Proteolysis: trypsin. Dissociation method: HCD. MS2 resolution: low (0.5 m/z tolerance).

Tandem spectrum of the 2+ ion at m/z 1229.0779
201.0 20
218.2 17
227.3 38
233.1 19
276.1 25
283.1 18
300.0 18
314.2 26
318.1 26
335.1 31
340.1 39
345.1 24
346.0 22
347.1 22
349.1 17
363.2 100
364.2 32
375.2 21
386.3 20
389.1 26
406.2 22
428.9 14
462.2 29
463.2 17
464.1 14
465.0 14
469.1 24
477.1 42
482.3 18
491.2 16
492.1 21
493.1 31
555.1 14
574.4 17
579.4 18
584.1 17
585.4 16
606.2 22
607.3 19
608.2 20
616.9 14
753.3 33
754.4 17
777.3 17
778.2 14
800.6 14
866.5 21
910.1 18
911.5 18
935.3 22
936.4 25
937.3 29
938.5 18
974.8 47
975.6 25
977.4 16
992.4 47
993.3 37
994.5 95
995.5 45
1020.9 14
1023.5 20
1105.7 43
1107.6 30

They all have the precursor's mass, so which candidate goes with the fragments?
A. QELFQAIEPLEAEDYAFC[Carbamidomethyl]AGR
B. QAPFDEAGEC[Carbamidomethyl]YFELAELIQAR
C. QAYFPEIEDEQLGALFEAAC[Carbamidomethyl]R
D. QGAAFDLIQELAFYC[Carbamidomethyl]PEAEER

C
Count of matched b and y ions: 1 for A, 2 for B, 12 for C and 1 for D.

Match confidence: very strong
Fragment assignments:
  318.1 y2-NH3
  335.1 y2 or a3
  345.1 b3-H2O
  363.2 b3
  364.2 b3 isotope
  389.1 y3-NH3
  406.2 y3
  477.1 y4
  482.3 a4
  492.1 b4-H2O
  493.1 b4-NH3
  606.2 y5
  607.3 b5
  753.3 y6
  754.4 y6 isotope
  866.5 y7
  937.3 y8
  938.5 y8 isotope
  974.8 y17++
  994.5 y9
  995.5 y9 isotope
  1107.6 y10